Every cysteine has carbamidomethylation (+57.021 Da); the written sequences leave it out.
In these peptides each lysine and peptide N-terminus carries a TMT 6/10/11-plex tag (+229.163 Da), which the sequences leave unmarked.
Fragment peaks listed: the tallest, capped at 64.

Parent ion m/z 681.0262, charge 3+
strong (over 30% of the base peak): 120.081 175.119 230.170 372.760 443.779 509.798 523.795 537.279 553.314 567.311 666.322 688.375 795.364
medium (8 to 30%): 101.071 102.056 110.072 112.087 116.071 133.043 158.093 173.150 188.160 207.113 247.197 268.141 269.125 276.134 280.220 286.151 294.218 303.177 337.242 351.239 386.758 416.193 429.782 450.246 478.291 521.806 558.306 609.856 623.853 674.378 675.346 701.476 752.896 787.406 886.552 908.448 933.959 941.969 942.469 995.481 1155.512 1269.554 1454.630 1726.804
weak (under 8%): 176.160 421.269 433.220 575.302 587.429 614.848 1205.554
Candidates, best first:
1. KNANCSIEESFQR (prob. 0.99)
PTMs: only the fixed ones
Formula: C80[13C]8H143N23[15N]2O28S
Monoisotopic mass: 2040.0464 Da
Precursor error: +5.1 ppm
Backbone bonds with an ion: 12 of 12
From protein: Hydroxymethylglutaryl-CoA lyase, mitochondrial (Hmgcl, P38060)
Residues: 137-149
Species: Mus musculus
Residues the ladder does not order: none
Annotation:
230.17,whole tag
175.12,y1
567.31,b6 2+
120.08,imm(F)
537.28,y4
688.38,b8 2+
443.78,b4 2+
666.32,y5
795.36,y6
523.80,b5 2+
351.24,b2 2+
623.85,b7 2+
995.48,y8
752.90,b9 2+
286.15,y2-NH3
158.09,y1-NH3
558.31,b6-H2O 2+
908.45,y7
386.76,b3 2+
1454.63,y12
1155.51,y9
101.07,imm(Q)
112.09,imm(R-NH3)
102.06,imm(E)
787.41,b10-H2O 2+
886.55,b4
294.22,b1 2+
701.48,b2
133.04,imm(C(cam))
303.18,y2
675.35,p-NH3 3+
1269.55,y10
450.25,y3
276.13,internal-FQ
433.22,y3-NH3
587.43,b1
614.85,b7-H2O 2+

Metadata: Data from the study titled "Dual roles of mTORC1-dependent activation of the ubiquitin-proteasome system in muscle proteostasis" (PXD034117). organism=Mus musculus. Recorded for this sample: material: skeletal muscle. Proteolysis: trypsin. Mass spectrometer: Q Exactive HF.